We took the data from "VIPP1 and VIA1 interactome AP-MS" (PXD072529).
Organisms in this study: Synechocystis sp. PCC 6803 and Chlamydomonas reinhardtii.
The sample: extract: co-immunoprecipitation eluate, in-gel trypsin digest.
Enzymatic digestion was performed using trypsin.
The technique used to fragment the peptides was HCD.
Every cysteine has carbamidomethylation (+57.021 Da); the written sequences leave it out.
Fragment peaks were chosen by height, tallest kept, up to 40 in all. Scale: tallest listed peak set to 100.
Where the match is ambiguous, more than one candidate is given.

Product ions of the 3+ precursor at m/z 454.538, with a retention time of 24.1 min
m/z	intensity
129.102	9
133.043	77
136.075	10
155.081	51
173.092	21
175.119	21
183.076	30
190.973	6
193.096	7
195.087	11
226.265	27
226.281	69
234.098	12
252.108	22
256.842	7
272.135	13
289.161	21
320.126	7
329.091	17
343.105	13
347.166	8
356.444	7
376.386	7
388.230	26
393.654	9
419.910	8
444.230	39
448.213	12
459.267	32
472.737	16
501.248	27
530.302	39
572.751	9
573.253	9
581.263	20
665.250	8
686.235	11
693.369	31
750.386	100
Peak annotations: y1 at 175.12, y2 at 289.16, y3 at 388.23, y4 at 459.27, y5 at 530.30, y6 at 693.37, y7 at 750.39, y8^2+ at 444.23, y9^2+ at 472.74, y10^2+ at 501.25, y11^2+ at 581.26, y2-17 at 272.14, y11-17^2+ at 572.75, b2-18 at 183.08, b3-18 at 343.11, a2 at 173.09, int. GH at 195.09, int. GGH at 252.11, imm C(cam) at 133.04, imm Y at 136.08, y11-17^2+ isotope at 573.25
Matches:
1. EACGGHGYAAVNR: very high
PTMs: only the fixed ones | Calculated monoisotopic mass: 1360.5942 Da | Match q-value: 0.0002 | Source protein: Acyl-coenzyme A oxidase (CHLRE_05g232002v5, A0A2K3DRX6) | Protein positions: 441-453 | Observed mass: 1360.592 Da | Residues whose order the peaks leave open: E1-A2